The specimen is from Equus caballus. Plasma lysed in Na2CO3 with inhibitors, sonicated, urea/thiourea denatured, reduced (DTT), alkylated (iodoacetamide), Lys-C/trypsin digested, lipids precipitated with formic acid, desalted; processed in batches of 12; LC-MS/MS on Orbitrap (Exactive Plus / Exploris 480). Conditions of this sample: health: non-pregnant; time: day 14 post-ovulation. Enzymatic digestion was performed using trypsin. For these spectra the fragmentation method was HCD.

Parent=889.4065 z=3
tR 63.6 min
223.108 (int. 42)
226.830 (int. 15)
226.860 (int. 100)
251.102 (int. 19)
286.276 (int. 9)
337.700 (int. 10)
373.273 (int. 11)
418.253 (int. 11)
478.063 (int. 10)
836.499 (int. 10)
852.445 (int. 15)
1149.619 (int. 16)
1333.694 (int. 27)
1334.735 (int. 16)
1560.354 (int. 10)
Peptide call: SYLSMVGSC[Carbamidomethyl]C[Carbamidomethyl]TSPSPTVC[Carbamidomethyl]FLKER, probability 60% or something else, probability 40%
Measured neutral mass: 2665.198 Da
Annotation:
223.108 (int. 42) <a2>
226.830 (int. 15) <unknown>
226.860 (int. 100) <unknown>
251.102 (int. 19) <b2>
286.276 (int. 9) <unknown>
337.700 (int. 10) <y5-H2O^2>
373.273 (int. 11) <unknown>
418.253 (int. 11) <unknown>
478.063 (int. 10) <unknown>
836.499 (int. 10) <unknown>
852.445 (int. 15) <y6>
1149.619 (int. 16) <y9>
1333.694 (int. 27) <y11>
1334.735 (int. 16) <unknown>
1560.354 (int. 10) <unknown>